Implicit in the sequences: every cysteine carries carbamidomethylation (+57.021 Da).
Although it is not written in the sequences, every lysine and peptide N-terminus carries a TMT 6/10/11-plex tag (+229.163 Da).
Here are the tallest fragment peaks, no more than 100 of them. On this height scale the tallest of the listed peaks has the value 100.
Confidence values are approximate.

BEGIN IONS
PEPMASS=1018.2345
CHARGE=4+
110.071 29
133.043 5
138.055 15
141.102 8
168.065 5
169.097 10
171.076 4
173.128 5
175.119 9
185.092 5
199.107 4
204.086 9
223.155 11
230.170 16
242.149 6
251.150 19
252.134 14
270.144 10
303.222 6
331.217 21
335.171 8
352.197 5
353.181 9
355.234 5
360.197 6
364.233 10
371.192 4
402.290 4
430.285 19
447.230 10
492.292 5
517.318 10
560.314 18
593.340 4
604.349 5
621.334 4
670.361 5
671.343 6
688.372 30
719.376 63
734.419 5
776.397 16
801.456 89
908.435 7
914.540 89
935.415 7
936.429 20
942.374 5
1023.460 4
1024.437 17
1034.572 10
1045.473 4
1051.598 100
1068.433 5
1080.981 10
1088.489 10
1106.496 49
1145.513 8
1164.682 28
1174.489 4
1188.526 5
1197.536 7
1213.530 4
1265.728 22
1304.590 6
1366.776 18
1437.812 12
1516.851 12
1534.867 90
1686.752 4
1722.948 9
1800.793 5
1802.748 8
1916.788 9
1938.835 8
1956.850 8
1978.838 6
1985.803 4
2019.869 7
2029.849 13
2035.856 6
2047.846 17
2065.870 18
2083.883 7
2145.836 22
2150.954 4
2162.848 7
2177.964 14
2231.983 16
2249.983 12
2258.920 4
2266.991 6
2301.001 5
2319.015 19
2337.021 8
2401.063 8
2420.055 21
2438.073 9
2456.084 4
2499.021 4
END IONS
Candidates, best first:
#1 TVSSDGCST[Phospho]PSREEGGCSLASTPATTLHLLQLSGQR [probable]
#2 TVSSDGCSTPS[Phospho]REEGGCSLASTPATTLHLLQLSGQR [unlikely]
The peaks do not settle the modification site.
PTMs: phosphorylation on T9
Theoretical neutral mass: 4068.9085 Da
Mass error: +0.1 ppm
Explained intensity: 76%
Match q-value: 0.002
Organism: Homo sapiens
Neutral mass: 4068.909 Da
Peak assignments under the best match: 110.071: imm(H), 133.043: imm(C(cam)), 141.102: int(PA-CO), 169.097: int(PA), 175.119: y1, 185.092: int(PS), 199.107: int(TP), 223.155: int(LH-CO), 230.170: tag ion, 242.149: int(LQ), 251.150: int(LH), 252.134: int(TPA-H2O), 270.144: int(TPA), 303.222: a1, 331.217: b1, 352.197: int(TLH), 355.234: int(LLQ), 360.197: y3, 364.233: int(LHL), 371.192: int(TPAT), 402.290: a2, 430.285: b2, 447.230: y4, 492.292: int(HLLQ), 517.318: b3, 560.314: y5, 604.349: b4, 621.334: int(PATTLH), 670.361: y6-H2O, 671.343: y6-NH3, 688.372: y6, 719.376: b5, 776.397: b6, 801.456: y7, 908.435: a7, 914.540: y8, 936.429: b7, 1023.460: b8, 1034.572: y9-NH3, 1051.598: y9, 1106.496: b9-H3PO4, 1164.682: y10, 1174.489: b20^2, 1265.728: y11, 1366.776: y12, 1437.812: y13, 1516.851: y14-H2O, 1534.867: y14, 1722.948: y16, 1802.748: b14, 1916.788: b16, 1978.838: b17-H3PO4, 2065.870: b18-H3PO4, 2145.836: b18-H2O, 2249.983: b20-H3PO4, 2258.920: b19-H2O, 2337.021: b21-H3PO4, 2438.073: b22-H3PO4

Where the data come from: Derived from Homo sapiens. Experimental condition: strain: hiPSC-derived retinal pigment epithelium (from IMR-90 fibroblast iPSCs); material: cells. Digestion enzyme: trypsin. For these measurements the instrument was Q Exactive. The peak lists were processed by MaxQuant, which moves fragments of known charge to their 1+ m/z.